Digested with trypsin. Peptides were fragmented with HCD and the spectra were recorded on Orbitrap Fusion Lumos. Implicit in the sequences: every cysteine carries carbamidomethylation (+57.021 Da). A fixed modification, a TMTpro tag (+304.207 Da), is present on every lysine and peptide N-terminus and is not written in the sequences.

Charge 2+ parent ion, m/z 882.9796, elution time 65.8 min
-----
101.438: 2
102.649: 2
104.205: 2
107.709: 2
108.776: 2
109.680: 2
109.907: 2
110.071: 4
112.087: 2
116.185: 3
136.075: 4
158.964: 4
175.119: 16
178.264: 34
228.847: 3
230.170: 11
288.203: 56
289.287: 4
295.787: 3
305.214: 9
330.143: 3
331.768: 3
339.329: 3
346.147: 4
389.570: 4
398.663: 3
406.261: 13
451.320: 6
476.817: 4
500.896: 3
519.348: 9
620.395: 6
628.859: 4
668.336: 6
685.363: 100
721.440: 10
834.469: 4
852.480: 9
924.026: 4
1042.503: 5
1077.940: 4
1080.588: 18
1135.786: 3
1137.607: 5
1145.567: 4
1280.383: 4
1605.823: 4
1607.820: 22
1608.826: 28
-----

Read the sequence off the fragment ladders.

The 2+ precursor at m/z 882.9796 corresponds to a neutral mass of 1763.945 Da.

Reading the y ions from the C-terminus, with water plus a proton (19.018) as the start:
y1 175.119: +156.101 = R
y2 288.203: +113.084 = L/I
y 685.363: +397.160 = a gap (residues unknown)
y 1145.567: +460.204 = a gap (residues unknown)
The last y ion falls 619.38 short of MH+, which corresponds to a gap (residues unknown)

Reading the b ions from the N-terminus, with a proton (1.007) as the start:
b1 406.261: +405.254 = T with the terminal +304.21
b2 519.348: +113.087 = L/I
b3 620.395: +101.047 = T
b4 721.440: +101.045 = T
b5 852.480: +131.040 = M
b7 1080.588: +228.108 = a gap consistent with D + L/I, or E + V, or M + P
b8 1137.607: +57.019 = G

Given the precursor mass, the b ion at 1137.607 and the y ion at 288.203 break bonds that are 340.15 apart: a gap (residues unknown)

Sequence with mass gaps: TLTTM<gap 228.108>G<gap 340.15>LR. Each L may be isoleucine.

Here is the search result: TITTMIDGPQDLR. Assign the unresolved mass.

ID accounts for the 228.108 gap (calc. 228.111).
PQD accounts for the 340.15 gap (calc. 340.138).
The whole peptide comes to 1763.941 Da, against 1763.945 measured.

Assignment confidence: secure, 99%
Fragment assignments: 112.087 is imm(R-17); 175.119 is y1; 288.203 is y2; 305.214 is intact tag; 406.261 is b1; 519.348 is b2; 620.395 is b3; 668.336 is y6-17; 685.363 is y6; 721.440 is b4; 834.469 is b5-18; 852.480 is b5; 1080.588 is b7; 1137.607 is b8; 1145.567 is y10